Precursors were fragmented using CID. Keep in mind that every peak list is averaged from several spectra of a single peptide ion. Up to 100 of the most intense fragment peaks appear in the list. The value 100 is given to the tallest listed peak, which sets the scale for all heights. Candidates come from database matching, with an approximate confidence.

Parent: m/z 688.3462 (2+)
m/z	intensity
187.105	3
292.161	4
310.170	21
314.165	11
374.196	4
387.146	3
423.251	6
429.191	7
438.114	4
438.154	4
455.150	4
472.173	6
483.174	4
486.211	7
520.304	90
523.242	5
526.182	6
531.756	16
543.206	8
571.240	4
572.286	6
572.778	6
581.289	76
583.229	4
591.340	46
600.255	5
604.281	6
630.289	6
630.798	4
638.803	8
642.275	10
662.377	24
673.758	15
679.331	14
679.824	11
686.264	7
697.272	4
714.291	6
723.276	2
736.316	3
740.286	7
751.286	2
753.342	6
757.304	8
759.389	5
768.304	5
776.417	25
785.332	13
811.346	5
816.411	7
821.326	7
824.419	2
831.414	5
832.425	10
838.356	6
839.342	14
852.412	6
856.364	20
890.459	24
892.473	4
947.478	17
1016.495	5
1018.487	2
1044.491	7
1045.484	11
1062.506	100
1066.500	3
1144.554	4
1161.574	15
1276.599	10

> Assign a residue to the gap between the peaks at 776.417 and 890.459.
The peaks are 114.042 apart, matching asparagine (N) with residue mass 114.043.

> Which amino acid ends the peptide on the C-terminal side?
K, lysine.

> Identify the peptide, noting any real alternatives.
VDVN[Deamidated]GNNAAPIYK
Confidence in the match: 99%

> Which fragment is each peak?
m/z 187.105: a2
m/z 292.161: y2-H2O
m/z 310.170: y2
m/z 314.165: b3
m/z 374.196: internal PIY
m/z 387.146: internal DVN[Deamidated]G
m/z 423.251: y3
m/z 429.191: b4
m/z 486.211: b5
m/z 520.304: y4
m/z 523.242: y10-NH3^2
m/z 531.756: y10^2
m/z 572.778: y11-NH3^2
m/z 581.289: y11^2
m/z 583.229: b6-NH3
m/z 591.340: y5
m/z 600.255: b6
m/z 630.289: y12-NH3^2
m/z 630.798: y12-NH3^2 isotope
m/z 638.803: y12^2
m/z 662.377: y6
m/z 679.331: precursor-H2O^2
m/z 679.824: precursor-NH3^2
m/z 697.272: b7-NH3
m/z 714.291: b7
m/z 759.389: y7-NH3
m/z 768.304: b8-NH3
m/z 776.417: y7
m/z 785.332: b8
m/z 838.356: b9-H2O
m/z 839.342: b9-NH3
m/z 856.364: b9
m/z 890.459: y8
m/z 947.478: y9
m/z 1045.484: y10-NH3
m/z 1062.506: y10
m/z 1066.500: b11
m/z 1144.554: y11-NH3
m/z 1161.574: y11
m/z 1276.599: y12

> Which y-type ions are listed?
y2, y3, y4, y5, y6, y7, y8, y9, y10, y11 and y12.

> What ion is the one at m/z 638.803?
The annotation at m/z 638.803 is y12^2, which stands for the last 12 residues (DVNGNNAAPIYK), charge 2+.

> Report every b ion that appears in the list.
b3, b4, b5, b6, b7, b8, b9 and b11.